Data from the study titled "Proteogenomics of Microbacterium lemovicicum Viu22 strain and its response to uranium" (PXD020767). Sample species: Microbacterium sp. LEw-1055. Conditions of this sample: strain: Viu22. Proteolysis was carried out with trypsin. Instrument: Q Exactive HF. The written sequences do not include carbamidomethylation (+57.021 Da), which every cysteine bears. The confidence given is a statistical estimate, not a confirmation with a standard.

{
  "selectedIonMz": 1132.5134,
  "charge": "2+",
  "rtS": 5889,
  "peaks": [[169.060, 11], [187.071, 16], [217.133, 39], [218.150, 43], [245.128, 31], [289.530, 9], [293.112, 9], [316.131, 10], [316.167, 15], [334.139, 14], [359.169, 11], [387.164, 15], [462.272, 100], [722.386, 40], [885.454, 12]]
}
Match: EGFAYYEEKFDYPYPFAK
Probability: 0.90
Molecular formula: C112H142N20O31
Monoisotopic mass: 2263.0150 Da
Bond coverage: 6 of 17
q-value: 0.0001
Order not shown by the fragments: E1-G2, A4-D11, P13-Y14, P15-F16, A17-K18
Peak labels: {"462.272": "y4", "218.150": "y2", "722.386": "y6", "217.133": "internal-PF-CO", "245.128": "internal-PF", "187.071": "b2", "387.164": "b4-H2O", "316.167": "internal-PFA", "334.139": "b3", "885.454": "y7", "169.060": "b2-H2O", "316.131": "b3-H2O", "293.112": "internal-YE"}